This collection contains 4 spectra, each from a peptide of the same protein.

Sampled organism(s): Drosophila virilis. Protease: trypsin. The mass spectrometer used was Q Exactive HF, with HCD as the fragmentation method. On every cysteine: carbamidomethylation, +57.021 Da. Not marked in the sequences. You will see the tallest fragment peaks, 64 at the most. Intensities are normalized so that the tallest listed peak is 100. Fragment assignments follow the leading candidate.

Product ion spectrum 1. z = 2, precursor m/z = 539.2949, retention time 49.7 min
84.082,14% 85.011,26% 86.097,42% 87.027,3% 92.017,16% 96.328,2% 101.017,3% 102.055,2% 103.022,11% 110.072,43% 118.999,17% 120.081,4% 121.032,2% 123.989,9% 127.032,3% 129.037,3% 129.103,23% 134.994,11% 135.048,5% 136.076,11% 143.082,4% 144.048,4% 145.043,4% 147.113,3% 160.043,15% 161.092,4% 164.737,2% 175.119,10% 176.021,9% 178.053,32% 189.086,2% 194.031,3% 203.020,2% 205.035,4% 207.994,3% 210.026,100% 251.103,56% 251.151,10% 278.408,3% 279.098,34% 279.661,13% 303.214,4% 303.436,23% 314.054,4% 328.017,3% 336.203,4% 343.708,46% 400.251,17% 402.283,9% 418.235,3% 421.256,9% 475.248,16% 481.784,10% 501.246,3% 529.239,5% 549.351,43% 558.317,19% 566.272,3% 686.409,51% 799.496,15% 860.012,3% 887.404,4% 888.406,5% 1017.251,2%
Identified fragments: 147.113 [y1 +K], 303.214 [y2 +R], 402.283 [y3 +V], 549.351 [y4 +F], 686.409 [y5 +H], 343.708 [y5++], 799.496 [y6 +L], 400.251 [y6++], 481.784 [y7++ +Y], 279.098 [b2 +DY], 529.239 [b4 +LH], 129.103 [y1-H2O], 251.103 [a2], 501.246 [a4], 251.151 [int LH], 84.082 [Imm-K-NH3], 86.097 [Imm-L/I], 110.072 [Imm-H], 120.081 [Imm-F], 136.076 [Imm-Y]
Sequence: DYLHFVRK
Est. probability: 99%
Close rivals: none in contention

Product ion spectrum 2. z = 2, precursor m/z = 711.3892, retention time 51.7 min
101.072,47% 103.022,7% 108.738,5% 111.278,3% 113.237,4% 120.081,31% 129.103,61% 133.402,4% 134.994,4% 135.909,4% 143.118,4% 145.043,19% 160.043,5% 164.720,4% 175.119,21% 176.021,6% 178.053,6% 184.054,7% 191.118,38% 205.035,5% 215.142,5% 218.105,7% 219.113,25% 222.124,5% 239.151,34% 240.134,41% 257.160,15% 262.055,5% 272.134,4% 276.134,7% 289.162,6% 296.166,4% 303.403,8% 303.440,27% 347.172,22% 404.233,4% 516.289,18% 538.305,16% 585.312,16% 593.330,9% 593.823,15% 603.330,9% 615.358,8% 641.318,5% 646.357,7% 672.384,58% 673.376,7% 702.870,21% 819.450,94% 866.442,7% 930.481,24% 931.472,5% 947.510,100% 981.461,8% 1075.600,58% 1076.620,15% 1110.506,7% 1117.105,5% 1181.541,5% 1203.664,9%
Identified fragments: 175.119 [y1 +R], 289.162 [y2 +N], 516.289 [y4 +NL], 615.358 [y5 +V], 672.384 [y6 +G], 819.450 [y7 +F], 947.510 [y8 +Q], 1075.600 [y9 +K], 538.305 [y9++], 1203.664 [y10 +Q], 219.113 [b2 +AF], 347.172 [b3 +Q], 603.330 [b5 +KQ], 272.134 [y2-NH3], 930.481 [y8-NH3], 593.823 [y10-NH3++], 585.312 [b5-H2O], 191.118 [a2], 702.870 [parent-NH3++], 257.160 [int QK], 276.134 [int FQ], 404.233 [int FQK], 101.072 [Imm-Q], 120.081 [Imm-F]
Sequence: AFQKQFGVNLNR
Est. probability: 99%
Close rivals: none in contention
Likely co-fragmented peptide: ELAEDGYSGVEVR (2+), giving 646.357 [y6], 866.442 [y8], 981.461 [y9], 1110.506 [y10], 1181.541 [y11]

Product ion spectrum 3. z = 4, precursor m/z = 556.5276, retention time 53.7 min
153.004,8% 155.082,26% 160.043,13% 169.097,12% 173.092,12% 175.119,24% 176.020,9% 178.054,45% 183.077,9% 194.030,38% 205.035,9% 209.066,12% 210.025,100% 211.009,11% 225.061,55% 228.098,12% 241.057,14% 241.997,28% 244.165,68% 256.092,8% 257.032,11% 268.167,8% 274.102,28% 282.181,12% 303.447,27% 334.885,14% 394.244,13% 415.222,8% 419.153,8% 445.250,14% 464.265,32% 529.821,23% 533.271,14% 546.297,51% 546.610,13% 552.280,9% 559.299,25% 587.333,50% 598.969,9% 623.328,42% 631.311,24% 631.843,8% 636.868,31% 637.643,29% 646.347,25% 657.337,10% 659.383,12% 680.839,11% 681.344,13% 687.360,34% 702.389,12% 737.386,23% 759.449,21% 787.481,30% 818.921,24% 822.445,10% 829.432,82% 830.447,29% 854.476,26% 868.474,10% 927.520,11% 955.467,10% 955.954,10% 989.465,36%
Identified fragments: 175.119 [y1 +R], 445.250 [y4 +GNV], 546.297 [y5 +T], 829.432 [y7 +PW], 415.222 [y7++], 989.465 [y8 +C], 623.328 [y10++ +KK], 680.839 [y11++ +D], 737.386 [y12++ +I], 818.921 [y13++ +Y], 598.969 [y15+++ +GT], 955.467 [y16++ +D], 183.077 [b2-H2O], 173.092 [a2], 552.280 [parent-NH3++++], 256.092 [int DGT-H2O], 274.102 [int DGT], 681.344 [y11++ 13C]
Sequence: EAIDGTYIDKKCPWTGNVR
Est. probability: 99%
Close rivals: none in contention

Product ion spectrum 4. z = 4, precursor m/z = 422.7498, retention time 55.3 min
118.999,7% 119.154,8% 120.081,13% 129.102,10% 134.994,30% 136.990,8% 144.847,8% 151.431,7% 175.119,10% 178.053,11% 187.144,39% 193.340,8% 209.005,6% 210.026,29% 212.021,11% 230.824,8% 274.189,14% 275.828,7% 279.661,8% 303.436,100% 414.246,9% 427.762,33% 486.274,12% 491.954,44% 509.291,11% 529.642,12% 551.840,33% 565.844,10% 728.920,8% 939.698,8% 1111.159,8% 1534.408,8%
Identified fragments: 175.119 [y1 +R], 274.189 [y2 +V], 279.661 [y4++ +HF], 491.954 [y11+++], 529.642 [y12+++ +I], 427.762 [b7++], 509.291 [b8++ +Y], 565.844 [b9++ +L], 728.920 [y11-NH3++], 187.144 [a2], 120.081 [Imm-F]
Sequence: TIVIRRDYLHFVR
Est. probability: 99%
Close rivals: none in contention

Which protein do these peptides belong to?
Small ribosomal subunit protein uS17 (Dvir\GJ21555, A0A0Q9WB93).

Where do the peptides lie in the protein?
AFQKQFGVNLNR (8-19), EAIDGTYIDKKCPWTGNVR (46-64), TIVIRRDYLHFVR (82-94), DYLHFVRK (88-95).

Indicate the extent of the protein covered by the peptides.
The sequence coverage is 45 of 155 residues, equal to 29%.